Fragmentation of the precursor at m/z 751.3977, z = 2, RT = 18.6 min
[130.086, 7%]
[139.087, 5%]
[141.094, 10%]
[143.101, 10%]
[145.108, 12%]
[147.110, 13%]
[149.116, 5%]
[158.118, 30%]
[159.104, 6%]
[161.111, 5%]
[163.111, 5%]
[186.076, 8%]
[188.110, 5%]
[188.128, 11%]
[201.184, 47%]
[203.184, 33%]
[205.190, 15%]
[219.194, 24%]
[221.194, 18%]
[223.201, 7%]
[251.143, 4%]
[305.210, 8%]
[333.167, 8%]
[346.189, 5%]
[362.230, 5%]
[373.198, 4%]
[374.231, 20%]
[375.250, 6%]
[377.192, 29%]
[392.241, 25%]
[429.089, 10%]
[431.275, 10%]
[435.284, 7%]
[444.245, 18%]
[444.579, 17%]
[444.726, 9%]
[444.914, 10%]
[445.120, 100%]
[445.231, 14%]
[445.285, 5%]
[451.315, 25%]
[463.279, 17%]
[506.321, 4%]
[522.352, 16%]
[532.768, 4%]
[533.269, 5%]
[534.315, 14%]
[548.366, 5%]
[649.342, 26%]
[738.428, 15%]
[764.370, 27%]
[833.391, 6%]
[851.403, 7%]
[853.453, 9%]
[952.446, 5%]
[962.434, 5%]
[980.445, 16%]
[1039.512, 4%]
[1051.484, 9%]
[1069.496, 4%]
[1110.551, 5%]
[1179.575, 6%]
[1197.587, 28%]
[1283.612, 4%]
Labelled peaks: 451.315 y1; 522.352 y2; 738.428 y4; 853.453 y5; 1039.512 y7; 1110.551 y8; 392.241 b1; 463.279 b2; 534.315 b3; 649.342 b4; 764.370 b5; 851.403 b6; 980.445 b7; 1051.484 b8; 833.391 b6-H2O; 962.434 b7-H2O; 435.284 a2; 506.321 a3; 952.446 a7; 305.210 cleaved tag
Matches:
#1 (itraq8)-SAADDSEAK(itraq8)	very high
Modifications: an iTRAQ 8-plex tag on the N-terminus and an iTRAQ 8-plex tag on K9
Chemical formula: C48[13C]14H104N16[15N]2O24
Share of listed intensity explained: 29%
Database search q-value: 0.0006
Residues the ladder does not order: none

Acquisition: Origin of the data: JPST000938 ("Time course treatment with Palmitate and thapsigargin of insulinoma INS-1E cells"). Source organism: Rattus rattus. Protease used: trypsin. The instrument in this experiment was LTQ Orbitrap Velos; ions were fragmented by HCD.